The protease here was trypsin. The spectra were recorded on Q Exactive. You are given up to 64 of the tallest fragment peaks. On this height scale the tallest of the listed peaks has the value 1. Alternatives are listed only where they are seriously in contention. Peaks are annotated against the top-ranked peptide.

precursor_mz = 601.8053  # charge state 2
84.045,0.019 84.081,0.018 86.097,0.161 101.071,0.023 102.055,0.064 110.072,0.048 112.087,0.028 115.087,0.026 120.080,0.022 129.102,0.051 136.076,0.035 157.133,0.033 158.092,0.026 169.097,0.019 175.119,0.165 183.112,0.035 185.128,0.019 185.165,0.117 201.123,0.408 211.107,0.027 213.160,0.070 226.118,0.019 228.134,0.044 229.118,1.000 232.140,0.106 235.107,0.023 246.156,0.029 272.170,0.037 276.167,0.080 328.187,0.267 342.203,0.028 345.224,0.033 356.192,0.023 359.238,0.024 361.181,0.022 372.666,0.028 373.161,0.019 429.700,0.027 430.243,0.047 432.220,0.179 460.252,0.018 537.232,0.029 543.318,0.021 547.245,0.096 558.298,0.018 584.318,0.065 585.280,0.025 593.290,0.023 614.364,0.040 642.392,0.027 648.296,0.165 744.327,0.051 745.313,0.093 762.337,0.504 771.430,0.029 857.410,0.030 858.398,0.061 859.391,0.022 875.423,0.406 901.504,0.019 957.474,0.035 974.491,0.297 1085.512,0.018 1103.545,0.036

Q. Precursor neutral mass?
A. By the relation M = (m/z − 1.00728) × 2, M is 1201.596 Da.

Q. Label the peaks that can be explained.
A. 175.12 (y1), 232.14 (y2), 361.18 (y3), 432.22 (y4), 547.25 (y5), 648.30 (y6), 762.34 (y7), 875.42 (y8), 974.49 (y9), 229.12 (b2), 328.19 (b3), 158.09 (y1-NH3), 744.33 (y7-H2O), 745.31 (y7-NH3), 372.67 (y7-H2O^2), 373.16 (y7-NH3^2), 857.41 (y8-H2O), 858.40 (y8-NH3), 429.70 (y8-NH3^2), 1085.51 (y10-H2O), 211.11 (b2-H2O), 201.12 (a2), 593.29 (p-NH3^2), 185.17 (VL-CO internal), 213.16 (VL internal), 228.13 (LN internal), 342.20 (EVL internal), 84.05 (imm E-H2O), 86.10 (imm L/I), 102.06 (imm E), 112.09 (imm R-NH3)

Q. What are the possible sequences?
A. VEVLNTDAEGR (prob. 0.99)

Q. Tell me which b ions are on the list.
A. b2 and b3.

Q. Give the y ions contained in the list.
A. y1, y2, y3, y4, y5, y6, y7, y8 and y9.

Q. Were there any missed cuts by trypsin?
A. No, none.

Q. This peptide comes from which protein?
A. Probable cytosol aminopeptidase (pepA, Q0RCV5), residues 446 to 456.